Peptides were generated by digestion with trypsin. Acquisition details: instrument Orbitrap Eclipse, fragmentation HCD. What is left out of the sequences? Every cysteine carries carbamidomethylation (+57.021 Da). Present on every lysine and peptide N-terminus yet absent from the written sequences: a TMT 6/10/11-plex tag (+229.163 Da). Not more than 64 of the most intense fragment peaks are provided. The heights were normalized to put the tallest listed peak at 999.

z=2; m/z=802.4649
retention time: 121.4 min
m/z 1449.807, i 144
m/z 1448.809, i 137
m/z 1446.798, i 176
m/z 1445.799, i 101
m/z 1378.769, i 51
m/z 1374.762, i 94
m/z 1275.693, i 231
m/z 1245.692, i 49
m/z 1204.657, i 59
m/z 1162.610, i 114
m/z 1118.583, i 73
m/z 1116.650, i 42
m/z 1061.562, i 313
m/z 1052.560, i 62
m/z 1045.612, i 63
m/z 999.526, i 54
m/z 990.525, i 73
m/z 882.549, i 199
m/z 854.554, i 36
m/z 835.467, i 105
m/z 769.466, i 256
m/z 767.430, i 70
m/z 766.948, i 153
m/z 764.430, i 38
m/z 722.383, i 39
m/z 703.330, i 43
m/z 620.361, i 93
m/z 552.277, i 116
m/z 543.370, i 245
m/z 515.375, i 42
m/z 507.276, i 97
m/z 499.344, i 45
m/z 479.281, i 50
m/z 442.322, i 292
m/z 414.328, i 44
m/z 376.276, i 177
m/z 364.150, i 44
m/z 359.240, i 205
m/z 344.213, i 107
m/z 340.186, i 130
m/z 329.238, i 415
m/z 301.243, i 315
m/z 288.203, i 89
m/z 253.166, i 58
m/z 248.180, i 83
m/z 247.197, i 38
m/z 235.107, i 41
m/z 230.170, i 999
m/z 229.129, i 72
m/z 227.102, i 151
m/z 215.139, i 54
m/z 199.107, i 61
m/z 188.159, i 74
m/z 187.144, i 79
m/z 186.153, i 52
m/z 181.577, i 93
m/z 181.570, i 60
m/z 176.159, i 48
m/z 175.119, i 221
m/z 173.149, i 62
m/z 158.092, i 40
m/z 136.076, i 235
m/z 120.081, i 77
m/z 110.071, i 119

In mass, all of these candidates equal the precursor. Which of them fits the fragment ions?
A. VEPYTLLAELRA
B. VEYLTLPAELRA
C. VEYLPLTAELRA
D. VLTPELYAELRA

D

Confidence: very strong
Assignments:
m/z 136.076: Y immonium
m/z 187.144: LT-28 internal
m/z 199.107: TP internal
m/z 215.139: LT internal
m/z 227.102: PE internal
m/z 229.129: y2-17
m/z 230.170: intact tag
m/z 235.107: YA internal
m/z 301.243: a1
m/z 329.238: b1
m/z 340.186: PEL internal
m/z 359.240: y3
m/z 364.150: YAE internal
m/z 414.328: a2
m/z 442.322: b2
m/z 515.375: a3
m/z 543.370: b3
m/z 703.330: PELYAE internal
m/z 722.383: y6
m/z 769.466: b5
m/z 835.467: y7
m/z 854.554: a6
m/z 882.549: b6
m/z 1045.612: b7
m/z 1061.562: y9
m/z 1116.650: b8
m/z 1162.610: y10
m/z 1245.692: b9
m/z 1275.693: y11